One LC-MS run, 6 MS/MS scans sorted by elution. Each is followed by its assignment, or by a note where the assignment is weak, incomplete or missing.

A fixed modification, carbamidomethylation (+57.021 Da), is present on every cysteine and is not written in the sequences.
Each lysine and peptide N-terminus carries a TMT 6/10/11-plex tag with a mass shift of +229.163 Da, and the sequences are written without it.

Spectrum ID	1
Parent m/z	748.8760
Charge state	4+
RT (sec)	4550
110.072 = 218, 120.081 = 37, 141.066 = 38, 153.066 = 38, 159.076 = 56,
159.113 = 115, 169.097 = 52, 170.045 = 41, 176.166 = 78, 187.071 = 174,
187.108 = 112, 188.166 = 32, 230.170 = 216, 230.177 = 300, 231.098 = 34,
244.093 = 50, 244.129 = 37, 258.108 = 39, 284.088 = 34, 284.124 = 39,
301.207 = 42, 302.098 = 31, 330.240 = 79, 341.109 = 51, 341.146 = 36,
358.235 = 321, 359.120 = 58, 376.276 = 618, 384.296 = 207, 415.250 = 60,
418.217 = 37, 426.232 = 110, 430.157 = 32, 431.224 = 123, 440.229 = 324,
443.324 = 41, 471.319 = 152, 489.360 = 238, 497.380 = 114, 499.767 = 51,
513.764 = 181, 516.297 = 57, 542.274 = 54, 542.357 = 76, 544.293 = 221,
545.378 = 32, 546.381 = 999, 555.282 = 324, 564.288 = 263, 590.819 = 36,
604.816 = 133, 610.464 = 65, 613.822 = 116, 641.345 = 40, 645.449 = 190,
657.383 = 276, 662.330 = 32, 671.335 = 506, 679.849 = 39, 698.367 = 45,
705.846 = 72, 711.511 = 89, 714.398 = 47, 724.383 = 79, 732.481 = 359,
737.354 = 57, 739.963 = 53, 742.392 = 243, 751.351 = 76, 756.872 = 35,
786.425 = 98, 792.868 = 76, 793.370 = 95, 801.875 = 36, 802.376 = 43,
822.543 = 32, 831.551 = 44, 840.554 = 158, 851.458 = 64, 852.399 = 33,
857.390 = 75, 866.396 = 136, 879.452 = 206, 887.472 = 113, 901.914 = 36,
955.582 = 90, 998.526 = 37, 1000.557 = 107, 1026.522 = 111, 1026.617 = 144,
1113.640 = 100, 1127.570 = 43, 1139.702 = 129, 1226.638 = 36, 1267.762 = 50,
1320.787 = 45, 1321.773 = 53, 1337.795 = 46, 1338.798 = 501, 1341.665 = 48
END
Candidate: ANEPTHFTVDCTEAGEGDVSVGIK with an M+1 precursor - 0.99
Fragment matches:
376.28,y1 +K
489.36,y2 +I
546.38,y3 +G
645.45,y4 +V
732.48,y5 +S
831.55,y6 +V
301.21,b1 +A
415.25,b2 +N
544.29,b3 +E
641.35,b4 +P
742.39,b5 +T
879.45,b6 +H
440.23,b6²⁺
1026.52,b7 +F
513.76,b7²⁺
1127.57,b8 +T
564.29,b8²⁺
1226.64,b9 +V
613.82,b9²⁺
1341.67,b10 +D
671.34,b10²⁺
751.35,b11²⁺ +C
801.88,b12²⁺ +T
866.40,b13²⁺ +E
901.91,b14²⁺ +A
358.24,y5-NH3²⁺
724.38,b5-H2O
431.22,b6-H2O²⁺
555.28,b8-H2O²⁺
604.82,b9-H2O²⁺
662.33,b10-H2O²⁺
792.87,b12-H2O²⁺
857.39,b13-H2O²⁺
516.30,a3
714.40,a5
851.46,a6
998.53,a7
159.08,internal-GE-CO
159.11,internal-VS-CO
169.10,internal-VS-H2O
187.07,internal-GE
187.11,internal-VS
231.10,internal-TE
244.09,internal-NE
244.13,internal-SVG
258.11,internal-EAG
284.09,internal-EGD-H2O
302.10,internal-EGD
341.15,internal-NEP
359.12,internal-GEGD
110.07,imm H
120.08,imm F
230.17,intact tag
793.37,b12-H2O²⁺ 13C
802.38,b12²⁺ 13C

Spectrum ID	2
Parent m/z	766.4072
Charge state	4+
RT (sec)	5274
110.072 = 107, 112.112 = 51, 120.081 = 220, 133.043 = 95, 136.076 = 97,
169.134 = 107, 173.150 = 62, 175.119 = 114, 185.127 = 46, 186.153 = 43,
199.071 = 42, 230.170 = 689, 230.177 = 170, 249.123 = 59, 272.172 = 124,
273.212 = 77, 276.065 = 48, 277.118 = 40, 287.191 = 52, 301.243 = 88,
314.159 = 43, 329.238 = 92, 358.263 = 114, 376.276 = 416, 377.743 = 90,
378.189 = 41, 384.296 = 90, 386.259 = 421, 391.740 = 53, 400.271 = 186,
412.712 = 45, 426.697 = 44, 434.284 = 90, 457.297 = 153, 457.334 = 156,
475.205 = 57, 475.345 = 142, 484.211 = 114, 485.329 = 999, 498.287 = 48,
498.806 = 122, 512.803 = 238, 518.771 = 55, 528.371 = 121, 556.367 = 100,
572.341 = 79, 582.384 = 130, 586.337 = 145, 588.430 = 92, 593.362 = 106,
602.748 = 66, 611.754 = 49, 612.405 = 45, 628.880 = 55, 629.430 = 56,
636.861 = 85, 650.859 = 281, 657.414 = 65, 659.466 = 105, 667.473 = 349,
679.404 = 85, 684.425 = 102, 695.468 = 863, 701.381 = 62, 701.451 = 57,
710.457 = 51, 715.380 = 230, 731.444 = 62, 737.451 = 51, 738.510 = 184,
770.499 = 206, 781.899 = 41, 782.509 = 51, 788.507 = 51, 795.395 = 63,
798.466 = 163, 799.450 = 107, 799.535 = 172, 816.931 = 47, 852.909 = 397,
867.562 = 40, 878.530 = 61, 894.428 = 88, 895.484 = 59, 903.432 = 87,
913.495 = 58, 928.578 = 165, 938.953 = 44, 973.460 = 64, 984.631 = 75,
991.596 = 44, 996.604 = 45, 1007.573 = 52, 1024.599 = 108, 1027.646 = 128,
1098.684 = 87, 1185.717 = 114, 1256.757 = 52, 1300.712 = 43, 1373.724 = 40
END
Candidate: ERPGLIEFEECDTASAVEGIKPR with an M+1 precursor - 0.98
Fragment matches:
175.12,y1 +R
272.17,y2 +P
629.43,y3 +K
799.54,y5 +GI
400.27,y5²⁺
928.58,y6 +E
1027.65,y7 +V
1098.68,y8 +A
1185.72,y9 +S
593.36,y9²⁺
1256.76,y10 +A
628.88,y10²⁺
679.40,y11²⁺ +T
816.93,y13²⁺ +CD
391.74,b5²⁺
1024.60,b7 +IE
512.80,b7²⁺
586.34,b8²⁺ +F
1300.71,b9 +E
650.86,b9²⁺
715.38,b10²⁺ +E
795.40,b11²⁺ +C
852.91,b12²⁺ +D
903.43,b13²⁺ +T
938.95,b14²⁺ +A
612.41,y3-NH3
782.51,y5-NH3
498.29,b2-NH3
878.53,b6-NH3
1007.57,b7-NH3
894.43,b13-H2O²⁺
973.46,b15-H2O²⁺
996.60,a7
528.37,internal-GIK
657.41,internal-EGIK
120.08,imm F
133.04,imm C(cam)
230.17,intact tag

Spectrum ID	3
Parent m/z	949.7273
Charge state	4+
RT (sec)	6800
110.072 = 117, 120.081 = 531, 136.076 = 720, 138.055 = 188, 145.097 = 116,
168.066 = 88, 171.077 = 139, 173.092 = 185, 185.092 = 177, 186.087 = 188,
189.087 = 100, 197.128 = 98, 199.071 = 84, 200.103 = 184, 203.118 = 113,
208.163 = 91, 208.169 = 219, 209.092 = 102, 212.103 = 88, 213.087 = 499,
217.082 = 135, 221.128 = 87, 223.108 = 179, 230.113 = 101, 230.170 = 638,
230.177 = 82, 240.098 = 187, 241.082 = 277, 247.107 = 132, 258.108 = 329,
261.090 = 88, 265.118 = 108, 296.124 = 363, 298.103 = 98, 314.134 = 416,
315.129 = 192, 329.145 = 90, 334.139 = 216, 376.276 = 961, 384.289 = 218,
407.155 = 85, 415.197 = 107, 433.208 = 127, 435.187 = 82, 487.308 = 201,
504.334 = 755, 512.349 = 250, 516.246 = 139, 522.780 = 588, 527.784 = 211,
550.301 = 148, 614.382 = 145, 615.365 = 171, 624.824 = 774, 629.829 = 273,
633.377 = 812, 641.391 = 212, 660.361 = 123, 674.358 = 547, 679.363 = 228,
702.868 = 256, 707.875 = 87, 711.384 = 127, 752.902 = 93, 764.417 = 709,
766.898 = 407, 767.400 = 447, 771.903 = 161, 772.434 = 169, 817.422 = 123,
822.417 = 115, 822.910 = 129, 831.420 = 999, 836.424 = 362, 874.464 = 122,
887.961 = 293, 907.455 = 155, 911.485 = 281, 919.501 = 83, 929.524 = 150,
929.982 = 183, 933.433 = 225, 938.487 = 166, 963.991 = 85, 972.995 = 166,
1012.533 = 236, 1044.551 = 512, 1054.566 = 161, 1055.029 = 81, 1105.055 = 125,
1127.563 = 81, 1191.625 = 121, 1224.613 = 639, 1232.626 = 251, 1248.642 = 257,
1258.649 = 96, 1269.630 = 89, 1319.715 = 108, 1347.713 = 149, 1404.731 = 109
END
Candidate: RVEVSEDFGVGQEITSYTAQEP(ox)DTFMEQK with an M+1 precursor - 0.90
Fragment matches:
376.28,y1 +K
504.33,y2 +Q
633.38,y3 +E
764.42,y4 +M
911.49,y5 +F
1012.53,y6 +T
1127.56,y7 +D
614.38,b3 +RVE
929.52,b6 +VSE
1044.55,b7 +D
522.78,b7²⁺
1191.63,b8 +F
1248.64,b9 +G
624.82,b9²⁺
1347.71,b10 +V
674.36,b10²⁺
1404.73,b11 +G
702.87,b11²⁺
766.90,b12²⁺ +Q
831.42,b13²⁺ +E
887.96,b14²⁺ +I
938.49,b15²⁺ +T
487.31,y2-NH3
615.37,y3-H2O
822.42,b13-H2O²⁺
822.91,b13-NH3²⁺
973.00,b16-H2O²⁺
1055.03,b17-NH3²⁺
1105.06,b18-H2O²⁺
1319.72,a10
145.10,internal-TA-CO
171.08,internal-TS-H2O
173.09,internal-TA
186.09,internal-GQ
189.09,internal-TS
199.07,internal-SE-H2O
200.10,internal-AQ
217.08,internal-SE
230.11,internal-QE-CO
240.10,internal-QE-H2O
247.11,internal-YT-H2O
258.11,internal-QE
261.09,internal-ME
265.12,internal-YT
315.13,internal-GQE
329.15,internal-AQE
120.08,imm F
136.08,imm Y
230.17,intact tag
767.40,b12²⁺ 13C

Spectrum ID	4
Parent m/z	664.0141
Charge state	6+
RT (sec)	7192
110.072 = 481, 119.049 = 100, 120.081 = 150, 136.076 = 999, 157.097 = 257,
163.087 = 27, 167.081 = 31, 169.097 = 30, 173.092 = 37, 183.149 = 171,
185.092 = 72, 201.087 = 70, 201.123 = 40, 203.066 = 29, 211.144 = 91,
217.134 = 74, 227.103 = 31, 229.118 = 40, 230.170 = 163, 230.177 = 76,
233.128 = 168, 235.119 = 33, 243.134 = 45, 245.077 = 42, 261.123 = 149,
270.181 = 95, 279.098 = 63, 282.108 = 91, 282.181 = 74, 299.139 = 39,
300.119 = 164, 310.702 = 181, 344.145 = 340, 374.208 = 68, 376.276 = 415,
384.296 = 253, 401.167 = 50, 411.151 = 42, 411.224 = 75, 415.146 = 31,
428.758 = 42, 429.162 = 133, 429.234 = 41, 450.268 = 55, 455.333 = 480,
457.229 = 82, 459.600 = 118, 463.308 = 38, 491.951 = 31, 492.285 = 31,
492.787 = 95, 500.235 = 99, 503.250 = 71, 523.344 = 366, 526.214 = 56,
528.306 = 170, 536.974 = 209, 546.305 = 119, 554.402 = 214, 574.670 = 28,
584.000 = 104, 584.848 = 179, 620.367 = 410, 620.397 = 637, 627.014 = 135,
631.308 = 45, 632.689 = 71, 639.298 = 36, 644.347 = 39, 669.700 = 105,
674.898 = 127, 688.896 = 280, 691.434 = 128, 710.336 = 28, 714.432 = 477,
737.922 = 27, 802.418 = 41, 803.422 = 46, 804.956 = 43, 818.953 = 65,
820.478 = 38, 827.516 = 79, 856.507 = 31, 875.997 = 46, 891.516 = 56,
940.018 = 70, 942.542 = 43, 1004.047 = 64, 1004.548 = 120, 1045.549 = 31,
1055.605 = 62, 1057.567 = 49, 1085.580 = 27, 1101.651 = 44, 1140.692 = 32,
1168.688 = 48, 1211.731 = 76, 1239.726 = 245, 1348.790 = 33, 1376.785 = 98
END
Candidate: RIEVEQALAHPYLEQYYDPSDEPIAEAPFK with an M+2 precursor - 0.99
Fragment matches:
376.28,y1 +K
523.34,y2 +F
620.40,y3 +P
310.70,y3²⁺
691.43,y4 +A
820.48,y5 +E
891.52,y6 +A
1101.65,y8 +PI
856.51,b5
428.76,b5²⁺
492.79,b6²⁺ +Q
1055.61,b7 +A
528.31,b7²⁺
1168.69,b8 +L
584.85,b8²⁺
1239.73,b9 +A
620.37,b9²⁺
1376.79,b10 +H
688.90,b10²⁺
459.60,b10³⁺
491.95,b11³⁺ +P
818.95,b12²⁺ +Y
546.31,b12³⁺
584.00,b13³⁺ +L
940.02,b14²⁺ +E
627.01,b14³⁺
1004.05,b15²⁺ +Q
669.70,b15³⁺
1085.58,b16²⁺ +Y
1140.69,a8
1211.73,a9
1348.79,a10
157.10,internal-PS-CO
167.08,internal-PS-H2O
169.10,internal-AP
173.09,internal-AE-CO
183.15,internal-PI-CO
185.09,internal-PS
201.09,internal-AE
201.12,internal-EV-CO
203.07,internal-SD
211.14,internal-PI
227.10,internal-EP
229.12,internal-EV
233.13,internal-PY-CO
235.12,internal-HP
243.13,internal-IE
245.08,internal-DE
261.12,internal-PY
279.10,internal-YD
282.11,internal-DPS-H2O
282.18,internal-PIA
300.12,internal-DPS
374.21,internal-PYL
411.22,internal-EPIA
415.15,internal-DPSD
429.16,internal-PSDE
503.25,internal-PYLE
526.21,internal-PSDEP
631.31,internal-PYLEQ
639.30,internal-PSDEPI
110.07,imm H
120.08,imm F
136.08,imm Y
230.17,intact tag
492.29,b11³⁺ 13C
1004.55,b15²⁺ 13C

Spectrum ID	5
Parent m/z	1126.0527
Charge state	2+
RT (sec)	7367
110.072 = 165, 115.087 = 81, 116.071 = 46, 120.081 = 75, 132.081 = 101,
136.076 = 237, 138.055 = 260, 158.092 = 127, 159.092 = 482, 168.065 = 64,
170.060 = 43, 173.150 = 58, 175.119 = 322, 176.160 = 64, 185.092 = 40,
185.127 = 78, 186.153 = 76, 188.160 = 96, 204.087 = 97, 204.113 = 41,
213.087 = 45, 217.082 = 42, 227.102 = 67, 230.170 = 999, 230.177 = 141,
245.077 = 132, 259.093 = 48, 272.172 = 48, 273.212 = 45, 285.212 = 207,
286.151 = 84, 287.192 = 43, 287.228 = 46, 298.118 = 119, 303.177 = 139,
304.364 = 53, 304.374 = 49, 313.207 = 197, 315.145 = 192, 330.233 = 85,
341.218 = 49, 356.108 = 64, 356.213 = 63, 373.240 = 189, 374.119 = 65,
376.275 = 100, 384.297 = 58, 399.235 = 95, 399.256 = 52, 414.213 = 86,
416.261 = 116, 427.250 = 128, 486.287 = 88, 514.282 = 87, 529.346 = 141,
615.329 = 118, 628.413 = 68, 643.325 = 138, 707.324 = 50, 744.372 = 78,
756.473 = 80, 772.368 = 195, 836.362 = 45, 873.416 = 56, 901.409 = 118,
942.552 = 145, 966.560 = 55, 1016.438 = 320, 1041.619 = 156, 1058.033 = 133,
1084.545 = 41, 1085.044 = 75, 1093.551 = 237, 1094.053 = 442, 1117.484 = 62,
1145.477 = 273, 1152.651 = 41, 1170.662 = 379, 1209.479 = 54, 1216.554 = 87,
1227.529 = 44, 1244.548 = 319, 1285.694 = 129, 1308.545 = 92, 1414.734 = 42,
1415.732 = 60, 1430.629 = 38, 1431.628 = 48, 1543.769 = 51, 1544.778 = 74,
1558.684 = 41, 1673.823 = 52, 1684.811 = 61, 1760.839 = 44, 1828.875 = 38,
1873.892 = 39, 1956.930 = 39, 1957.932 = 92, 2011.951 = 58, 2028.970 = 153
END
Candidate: M(ox)NSEEEDEVWQVIIGAR with an M+1 precursor - 0.99
Fragment matches:
175.12,y1 +R
303.18,y3 +GA
416.26,y4 +I
529.35,y5 +I
628.41,y6 +V
756.47,y7 +Q
942.55,y8 +W
1041.62,y9 +V
1170.66,y10 +E
1285.69,y11 +D
1414.73,y12 +E
1543.77,y13 +E
1873.89,y16 +NSE
707.32,b4
836.36,b5 +E
1209.48,b8 +EDE
1308.55,b9 +V
158.09,y1-NH3
286.15,y3-NH3
399.24,y4-NH3
1152.65,y10-H2O
427.25,b2-CH4SO
514.28,b3-CH4SO
643.33,b4-CH4SO
772.37,b5-CH4SO
901.41,b6-CH4SO
1016.44,b7-CH4SO
1145.48,b8-CH4SO
1244.55,b9-CH4SO
1430.63,b10-CH4SO
1558.68,b11-CH4SO
1093.55,p-CH4SO²⁺
341.22,internal-QVI
356.11,internal-EED-H2O
374.12,internal-EED
414.21,internal-VWQ
159.09,imm W
230.17,intact tag
1094.05,p-CH4SO²⁺ 13C
1415.73,y12 13C
1431.63,b10-CH4SO 13C
1544.78,y13 13C

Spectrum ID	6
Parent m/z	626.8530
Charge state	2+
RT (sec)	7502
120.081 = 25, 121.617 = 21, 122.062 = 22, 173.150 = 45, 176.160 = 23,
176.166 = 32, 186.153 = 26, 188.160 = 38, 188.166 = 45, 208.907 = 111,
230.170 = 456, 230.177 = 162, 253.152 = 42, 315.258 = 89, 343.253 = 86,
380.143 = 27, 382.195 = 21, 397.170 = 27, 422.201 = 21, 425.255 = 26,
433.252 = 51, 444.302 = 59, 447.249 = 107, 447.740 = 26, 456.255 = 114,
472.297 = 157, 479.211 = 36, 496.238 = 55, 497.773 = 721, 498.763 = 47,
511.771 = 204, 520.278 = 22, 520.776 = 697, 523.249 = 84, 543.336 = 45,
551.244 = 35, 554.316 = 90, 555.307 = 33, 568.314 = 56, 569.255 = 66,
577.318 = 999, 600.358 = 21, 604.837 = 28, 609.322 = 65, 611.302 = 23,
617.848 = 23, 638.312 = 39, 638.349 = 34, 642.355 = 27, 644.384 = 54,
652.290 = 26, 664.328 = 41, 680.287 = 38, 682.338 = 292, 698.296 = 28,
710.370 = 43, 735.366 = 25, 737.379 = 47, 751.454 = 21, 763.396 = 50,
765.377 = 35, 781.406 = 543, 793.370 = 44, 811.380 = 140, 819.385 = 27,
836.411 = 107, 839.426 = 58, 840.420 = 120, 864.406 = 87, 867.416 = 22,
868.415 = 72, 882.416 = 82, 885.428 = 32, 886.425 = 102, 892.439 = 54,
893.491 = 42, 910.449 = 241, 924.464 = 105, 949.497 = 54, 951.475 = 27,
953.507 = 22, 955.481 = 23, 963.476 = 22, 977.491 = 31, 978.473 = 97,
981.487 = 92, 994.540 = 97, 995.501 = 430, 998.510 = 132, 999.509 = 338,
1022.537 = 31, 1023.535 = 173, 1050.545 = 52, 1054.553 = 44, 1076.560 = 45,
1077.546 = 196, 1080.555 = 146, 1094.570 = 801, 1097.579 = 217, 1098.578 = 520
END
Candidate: LEATINELV with a sodium ion in place of a proton (+21.982 Da); the site is not settled - 0.40 / something unlisted - 0.60
Fragment matches:
382.20,y3 +E(na)LV
496.24,y4 +N
609.32,y5 +I
710.37,y6 +T
781.41,y7 +A
910.45,y8 +E
343.25,b1 +L
472.30,b2 +E
543.34,b3 +A
644.38,b4 +T
1022.54,b7 +INE(na)
479.21,y4-NH3
763.40,y7-H2O
892.44,y8-H2O
315.26,a1
444.30,a2
994.54,a7
617.85,p-H2O²⁺
230.17,intact tag

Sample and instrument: The specimen is from Homo sapiens. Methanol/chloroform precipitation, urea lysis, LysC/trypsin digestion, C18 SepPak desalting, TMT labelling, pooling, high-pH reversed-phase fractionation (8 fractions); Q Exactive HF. Sample details: run type: fraction series; material: cells; fraction: 3. Digestion of the proteins employed trypsin. Acquired on Q Exactive HF with HCD.